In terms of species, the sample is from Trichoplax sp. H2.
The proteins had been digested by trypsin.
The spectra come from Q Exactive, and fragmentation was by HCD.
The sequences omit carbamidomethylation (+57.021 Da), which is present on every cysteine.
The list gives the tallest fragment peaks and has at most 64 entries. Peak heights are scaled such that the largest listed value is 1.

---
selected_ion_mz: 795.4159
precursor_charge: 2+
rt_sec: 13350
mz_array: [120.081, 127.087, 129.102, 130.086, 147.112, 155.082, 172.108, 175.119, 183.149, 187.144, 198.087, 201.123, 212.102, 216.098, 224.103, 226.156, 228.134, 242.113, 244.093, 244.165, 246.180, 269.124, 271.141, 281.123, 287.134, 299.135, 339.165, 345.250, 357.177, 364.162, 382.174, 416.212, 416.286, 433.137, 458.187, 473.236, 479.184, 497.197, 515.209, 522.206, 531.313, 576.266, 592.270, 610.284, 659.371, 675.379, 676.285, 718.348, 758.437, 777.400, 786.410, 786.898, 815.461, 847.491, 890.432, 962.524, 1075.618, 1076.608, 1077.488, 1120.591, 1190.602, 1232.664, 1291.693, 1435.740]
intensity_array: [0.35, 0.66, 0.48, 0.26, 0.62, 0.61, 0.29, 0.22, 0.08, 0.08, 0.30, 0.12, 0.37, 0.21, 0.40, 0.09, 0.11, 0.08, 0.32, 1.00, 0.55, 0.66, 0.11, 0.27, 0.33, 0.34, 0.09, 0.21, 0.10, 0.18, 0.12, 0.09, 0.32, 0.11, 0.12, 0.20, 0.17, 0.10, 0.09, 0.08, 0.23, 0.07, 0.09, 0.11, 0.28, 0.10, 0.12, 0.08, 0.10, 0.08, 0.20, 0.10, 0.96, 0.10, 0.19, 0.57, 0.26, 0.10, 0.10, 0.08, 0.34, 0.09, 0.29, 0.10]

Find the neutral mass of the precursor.
1588.817 Da [(m/z − 1.00728) × 2].

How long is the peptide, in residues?
Length: 16 residues.

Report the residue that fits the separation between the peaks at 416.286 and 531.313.
The gap amounts to 115.027; the matching residue is aspartate (D) at residue mass 115.027.

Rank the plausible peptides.
GPGSTDLFGVQDAVVK
Probability: 0.99

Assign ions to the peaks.
120.081: F immonium
127.087: a_2
129.102: y_1-H2O
130.086: y_1-NH3
147.112: y_1
155.082: b_2
212.102: b_3
224.103: internal PGS-H2O
228.134: internal VQ
242.113: internal PGS
244.093: internal QD
246.180: y_2
271.141: a_4
281.123: b_4-H2O
299.135: b_4
345.250: y_3
382.174: b_5-H2O
416.286: y_4
458.187: internal PGSTD
497.197: b_6-H2O
515.209: b_6
531.313: y_5
610.284: b_7-H2O
659.371: y_6
758.437: y_7
786.410: prec-H2O++
786.898: prec-NH3++
815.461: y_8
962.524: y_9
1075.618: y_10
1291.693: y_12
1435.740: y_14
Likely interfering peptide: GASAINWTIMEGDPK/2 at m/z 795.38, with b_3 216.098, y_2 244.165, b_4 287.134, y_4 416.212, y_8 890.432